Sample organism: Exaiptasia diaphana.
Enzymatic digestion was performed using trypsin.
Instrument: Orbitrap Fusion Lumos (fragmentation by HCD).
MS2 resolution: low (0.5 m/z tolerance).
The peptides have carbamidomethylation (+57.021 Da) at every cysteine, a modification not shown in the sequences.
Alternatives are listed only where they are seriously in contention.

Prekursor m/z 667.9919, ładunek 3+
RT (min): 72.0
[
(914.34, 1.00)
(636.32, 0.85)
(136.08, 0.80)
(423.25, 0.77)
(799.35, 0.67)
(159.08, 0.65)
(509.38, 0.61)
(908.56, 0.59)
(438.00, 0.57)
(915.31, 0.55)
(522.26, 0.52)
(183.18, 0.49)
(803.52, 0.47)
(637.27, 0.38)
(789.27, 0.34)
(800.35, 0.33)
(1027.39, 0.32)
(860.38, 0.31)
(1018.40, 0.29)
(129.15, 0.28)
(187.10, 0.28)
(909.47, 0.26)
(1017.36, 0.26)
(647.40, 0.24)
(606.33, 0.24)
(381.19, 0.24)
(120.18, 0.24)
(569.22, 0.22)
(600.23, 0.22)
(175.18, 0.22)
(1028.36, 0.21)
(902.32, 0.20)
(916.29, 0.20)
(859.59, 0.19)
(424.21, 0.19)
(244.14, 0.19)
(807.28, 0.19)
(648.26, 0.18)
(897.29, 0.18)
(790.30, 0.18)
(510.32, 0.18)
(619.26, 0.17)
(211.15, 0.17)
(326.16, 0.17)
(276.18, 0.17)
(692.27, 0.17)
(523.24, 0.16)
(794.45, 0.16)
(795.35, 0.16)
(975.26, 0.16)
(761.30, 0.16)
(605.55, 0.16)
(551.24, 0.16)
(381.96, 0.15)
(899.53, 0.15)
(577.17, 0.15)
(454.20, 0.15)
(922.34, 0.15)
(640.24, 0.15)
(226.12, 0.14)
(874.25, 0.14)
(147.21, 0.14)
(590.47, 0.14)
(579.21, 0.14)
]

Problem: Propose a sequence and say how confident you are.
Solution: DAPIDKDGYLDYNVFTR
Confidence: 99%

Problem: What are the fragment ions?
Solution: 120.18: Imm-F, 136.08: Imm-Y, 159.08: a2, 175.18: y1, 187.10: b2, 276.18: y2, 423.25: y3, 424.21: y3 isotope, 522.26: y4, 523.24: y4 isotope, 619.26: y5-NH3, 636.32: y5, 637.27: y5 isotope, 640.24: b6, 799.35: y6, 800.35: y6 isotope, 803.52: y13^2+, 860.38: y14^2+, 899.53: y15-H2O^2+, 908.56: y15^2+, 914.34: y7 or b16^2+, 1027.39: y8, 1028.36: y8 isotope

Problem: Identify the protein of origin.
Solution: EF-hand domain-containing protein (A0A913XCD3), residues 144 to 160.

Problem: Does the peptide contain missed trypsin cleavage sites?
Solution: 1, on the C-terminal side of K6.